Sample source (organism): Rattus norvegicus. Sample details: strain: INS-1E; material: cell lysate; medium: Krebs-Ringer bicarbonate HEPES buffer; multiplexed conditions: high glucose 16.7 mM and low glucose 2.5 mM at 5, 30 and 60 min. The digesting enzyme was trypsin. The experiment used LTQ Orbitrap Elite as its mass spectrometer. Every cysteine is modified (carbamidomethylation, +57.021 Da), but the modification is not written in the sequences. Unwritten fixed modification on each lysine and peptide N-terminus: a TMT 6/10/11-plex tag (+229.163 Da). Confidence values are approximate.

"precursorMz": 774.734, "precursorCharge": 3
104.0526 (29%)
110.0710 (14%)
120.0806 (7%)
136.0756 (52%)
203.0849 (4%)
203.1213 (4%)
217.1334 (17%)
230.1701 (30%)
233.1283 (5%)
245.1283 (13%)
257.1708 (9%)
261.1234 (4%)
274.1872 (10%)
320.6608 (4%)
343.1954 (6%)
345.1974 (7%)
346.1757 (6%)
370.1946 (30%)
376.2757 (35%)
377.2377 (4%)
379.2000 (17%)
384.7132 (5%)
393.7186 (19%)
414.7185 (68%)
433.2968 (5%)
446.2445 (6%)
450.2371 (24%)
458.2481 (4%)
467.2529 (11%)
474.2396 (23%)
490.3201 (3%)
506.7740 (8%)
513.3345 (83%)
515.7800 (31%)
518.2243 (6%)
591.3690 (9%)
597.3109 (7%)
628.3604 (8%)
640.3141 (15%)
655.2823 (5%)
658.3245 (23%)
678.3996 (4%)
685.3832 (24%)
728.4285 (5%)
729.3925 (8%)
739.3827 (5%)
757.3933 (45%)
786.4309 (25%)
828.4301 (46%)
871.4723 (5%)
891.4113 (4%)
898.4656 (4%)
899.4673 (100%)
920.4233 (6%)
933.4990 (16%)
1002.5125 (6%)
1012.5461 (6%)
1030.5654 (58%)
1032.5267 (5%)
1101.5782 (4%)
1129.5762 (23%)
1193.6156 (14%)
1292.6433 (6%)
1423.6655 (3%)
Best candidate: DEPSVAAMVYPFTGDHK - very high, 99%
Chemical formula: C99[13C]8H162N22[15N]2O31S | Calculated monoisotopic mass: 2321.1768 Da | Backbone bonds with an ion: 14 of 16 | From protein: ATP-citrate synthase (Acly, P16638) | Precursor neutral mass: 2321.180 Da
Fragment annotation: y1 376.2757; y2 513.3345; y2(2+) 257.1708; y3 628.3604; y4 685.3832; y4(2+) 343.1954; y5 786.4309; y5(2+) 393.7186; y6 933.4990; y6(2+) 467.2529; y7(2+) 515.7800; y8 1193.6156; y8(2+) 597.3109; b1 345.1974; b2 474.2396; b4 658.3245; b5 757.3933; b6 828.4301; b7 899.4673; b9 1129.5762; b10 1292.6433; y5-H2O(2+) 384.7132; y6-H2O(2+) 458.2481; y7-H2O 1012.5461; y7-H2O(2+) 506.7740; b4-H2O 640.3141; b5-H2O 739.3827; a2 446.2445; a7 871.4723; a9 1101.5782; internal-AM 203.0849; internal-PF-CO 217.1334; internal-YP-CO 233.1283; internal-PF 245.1283; internal-YP 261.1234; internal-PFT 346.1757; internal-PFTGD 518.2243; internal-PFTGDH 655.2823; imm M 104.0526; imm H 110.0710; imm F 120.0806; imm Y 136.0756; tag ion 230.1701